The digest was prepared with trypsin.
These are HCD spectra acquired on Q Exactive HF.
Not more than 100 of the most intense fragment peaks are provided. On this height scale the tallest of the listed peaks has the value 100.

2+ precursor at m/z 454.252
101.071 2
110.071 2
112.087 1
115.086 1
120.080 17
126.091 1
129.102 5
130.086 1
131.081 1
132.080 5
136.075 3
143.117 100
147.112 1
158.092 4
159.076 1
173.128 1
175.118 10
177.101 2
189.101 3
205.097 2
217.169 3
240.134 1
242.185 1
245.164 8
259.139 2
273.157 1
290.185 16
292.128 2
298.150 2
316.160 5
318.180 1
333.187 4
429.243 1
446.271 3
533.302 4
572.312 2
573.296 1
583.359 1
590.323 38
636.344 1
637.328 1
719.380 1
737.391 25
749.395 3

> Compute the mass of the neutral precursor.
With 1.00728 as the proton mass, (m/z − 1.00728) × 2 = 906.489 Da.

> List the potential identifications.
(cam)-LFGSIGTR, 85%; else something else, 15%

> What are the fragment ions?
175.118 y1; 333.187 y3; 446.271 y4; 533.302 y5; 590.323 y6; 737.391 y7; 318.180 b2; 158.092 y1-NH3; 259.139 y2-NH3; 316.160 y3-NH3; 429.243 y4-NH3; 572.312 y6-H2O; 573.296 y6-NH3; 719.380 y7-H2O; 143.117 a1; 290.185 a2; 131.081 int. GT-CO; 159.076 int. GT; 177.101 int. FG-CO; 205.097 int. FG; 292.128 int. FGS; 112.087 imm R-NH3; 120.080 imm F

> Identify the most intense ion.
m/z 143.117 is assigned as a1, that is, the first residue (L), charge 1+, minus CO.